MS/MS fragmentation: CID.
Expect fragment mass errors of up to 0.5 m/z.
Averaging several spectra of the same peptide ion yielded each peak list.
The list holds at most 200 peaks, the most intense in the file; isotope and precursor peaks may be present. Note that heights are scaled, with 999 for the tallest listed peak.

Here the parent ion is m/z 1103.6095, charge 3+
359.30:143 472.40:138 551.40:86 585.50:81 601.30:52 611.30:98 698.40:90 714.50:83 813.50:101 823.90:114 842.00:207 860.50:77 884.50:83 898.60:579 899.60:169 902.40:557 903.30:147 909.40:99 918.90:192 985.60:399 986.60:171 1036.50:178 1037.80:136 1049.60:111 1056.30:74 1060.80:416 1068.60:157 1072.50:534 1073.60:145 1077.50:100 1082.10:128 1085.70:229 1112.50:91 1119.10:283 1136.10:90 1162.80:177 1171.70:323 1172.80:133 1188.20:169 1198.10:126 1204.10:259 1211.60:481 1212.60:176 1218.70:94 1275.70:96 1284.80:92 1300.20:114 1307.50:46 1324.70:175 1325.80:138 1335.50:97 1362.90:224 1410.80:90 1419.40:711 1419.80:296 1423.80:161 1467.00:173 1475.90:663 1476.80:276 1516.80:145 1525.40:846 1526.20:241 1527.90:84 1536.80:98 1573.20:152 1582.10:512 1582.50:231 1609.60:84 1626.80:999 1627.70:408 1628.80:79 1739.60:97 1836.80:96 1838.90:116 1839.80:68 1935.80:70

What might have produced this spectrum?
FGFPPQDIPLVNSDVPLSTLVSSGQQILVLK [secure, 99%]

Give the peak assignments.
359.30	y3
472.40	y4
585.50	y5
842.00	y16++
884.50	b8-H2O
898.60	y8
899.60	y8 M+1
902.40	b8
903.30	b8 M+1
918.90	b17++
985.60	y9
986.60	y9 M+1
1049.60	y20++
1060.80	b20-H2O++
1072.50	y10
1073.60	y10 M+1
1112.50	b10
1119.10	b21++
1162.80	b22++
1171.70	y11
1172.80	y11 M+1
1204.10	y23++
1211.60	b11
1212.60	b11 M+1
1284.80	y12
1362.90	b26++
1419.40	b27++
1467.00	b28-H2O++
1475.90	b28++
1525.40	b29++
1582.10	b30++
1626.80	b15
1627.70	b15 M+1
1836.80	b17

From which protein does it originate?
Putative ubiquitin thioesterase otu1 (otu1, O13974), residues 47 to 77.

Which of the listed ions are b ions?
b8, b10, b11, b15, b17, b21, b22, b26, b27, b28, b29 and b30.

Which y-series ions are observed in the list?
y3, y4, y5, y8, y9, y10, y11, y12, y16, y20 and y23.

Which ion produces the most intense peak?
The peak at m/z 1626.80 is b15: the first 15 residues (FGFPPQDIPLVNSDV), charge 1+.